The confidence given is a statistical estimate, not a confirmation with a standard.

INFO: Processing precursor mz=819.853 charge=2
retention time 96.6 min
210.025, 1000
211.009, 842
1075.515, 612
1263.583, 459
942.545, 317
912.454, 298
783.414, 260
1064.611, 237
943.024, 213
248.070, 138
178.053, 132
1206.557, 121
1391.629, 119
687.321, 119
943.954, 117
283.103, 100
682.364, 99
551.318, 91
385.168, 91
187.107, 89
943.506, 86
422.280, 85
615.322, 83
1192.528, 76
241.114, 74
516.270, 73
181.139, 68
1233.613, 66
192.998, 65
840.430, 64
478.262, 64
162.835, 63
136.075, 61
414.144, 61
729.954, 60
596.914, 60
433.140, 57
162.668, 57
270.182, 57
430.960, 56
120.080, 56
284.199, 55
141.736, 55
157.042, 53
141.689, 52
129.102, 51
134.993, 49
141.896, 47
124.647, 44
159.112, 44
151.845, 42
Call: SC[Carbamidomethyl]QGMYETMEQLR[Label:13C(6)]
Posterior probability: 99%
Close rivals: none
Molecular formula: C59[13C]6H105N19O24S3 | Calculated mass: 1637.6943 Da | Cleavages seen: 10 of 12 | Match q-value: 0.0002 | Species: Homo sapiens | Measured neutral mass: 1637.691 Da | Stretches of unproven order: S1-C2, Q11-L12
Annotated peaks:
m/z 1075.515: y8
m/z 1263.583: y10
m/z 912.454: y7
m/z 783.414: y6
m/z 248.070: b2
m/z 1206.557: y9
m/z 1391.629: y11
m/z 687.321: y11-H2O(2+)
m/z 682.364: y5
m/z 551.318: y4
m/z 422.280: y3
m/z 181.139: y1
m/z 136.075: imm Y

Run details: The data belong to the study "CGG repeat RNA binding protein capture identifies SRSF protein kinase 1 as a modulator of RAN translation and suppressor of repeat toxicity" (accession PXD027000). Sample from Homo sapiens. Sample conditions: strain: HEK293T; material: cells; extract: FLAG pull-down of PP7-tagged RNA. Enzyme: trypsin. Instrument: Orbitrap Fusion; fragmentation: HCD.